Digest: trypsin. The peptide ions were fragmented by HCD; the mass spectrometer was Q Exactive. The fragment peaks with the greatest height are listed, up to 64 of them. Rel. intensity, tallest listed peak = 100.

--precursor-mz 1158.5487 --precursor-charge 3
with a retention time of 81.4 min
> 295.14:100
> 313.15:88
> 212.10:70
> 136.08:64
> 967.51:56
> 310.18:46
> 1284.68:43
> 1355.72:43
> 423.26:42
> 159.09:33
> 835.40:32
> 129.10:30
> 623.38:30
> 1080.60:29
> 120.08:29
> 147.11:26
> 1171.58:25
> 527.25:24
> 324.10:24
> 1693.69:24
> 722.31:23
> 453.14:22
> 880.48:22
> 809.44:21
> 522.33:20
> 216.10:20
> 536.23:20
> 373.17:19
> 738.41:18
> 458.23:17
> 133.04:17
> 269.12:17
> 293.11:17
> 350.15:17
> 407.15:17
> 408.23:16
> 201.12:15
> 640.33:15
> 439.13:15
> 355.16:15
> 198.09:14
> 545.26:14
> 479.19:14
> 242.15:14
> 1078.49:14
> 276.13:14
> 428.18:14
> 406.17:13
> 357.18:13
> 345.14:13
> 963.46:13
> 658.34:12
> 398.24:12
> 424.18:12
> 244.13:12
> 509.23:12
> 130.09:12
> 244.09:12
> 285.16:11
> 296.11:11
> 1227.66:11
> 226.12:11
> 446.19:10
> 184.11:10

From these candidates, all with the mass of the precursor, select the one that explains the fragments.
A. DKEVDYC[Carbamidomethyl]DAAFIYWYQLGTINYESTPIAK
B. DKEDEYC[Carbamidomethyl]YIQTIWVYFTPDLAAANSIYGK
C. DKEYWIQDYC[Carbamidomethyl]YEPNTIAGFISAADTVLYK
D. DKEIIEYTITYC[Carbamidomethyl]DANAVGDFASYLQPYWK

C

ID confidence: confident
Peak assignments: imm(F) (120.08); y1-H2O (129.10); y1-NH3 (130.09); imm(C(cam)) (133.04); imm(Y) (136.08); y1 (147.11); imm(W) (159.09); PN-CO internal (184.11); NT-H2O internal (198.09); IS internal (201.12); PN internal (212.10); NT internal (216.10); b2-H2O (226.12); IQ internal (242.15); QD internal (244.09); b2 (244.13); AGF internal (276.13); EY internal (293.11); PNT-H2O internal (295.14); YC[Carbamidomethyl]-CO internal (296.11); y2 (310.18); PNT internal (313.15); YC[Carbamidomethyl] internal (324.10); SAAD internal (345.14); YW internal (350.15); b3-H2O (355.16); IQD internal (357.18); b3 (373.17); QDY internal (407.15); y3 (423.26); DYC[Carbamidomethyl] internal (439.13); C[Carbamidomethyl]YE internal (453.14); EYW internal (479.19); y4 (522.33); y5 (623.38); b5 (722.31); y6 (738.41); y7 (809.44); b6 (835.40); y8 (880.48); b7 (963.46); y9 (967.51); b8 (1078.49); y10 (1080.60); y11 (1227.66); y12 (1284.68); y13 (1355.72); b12 (1693.69)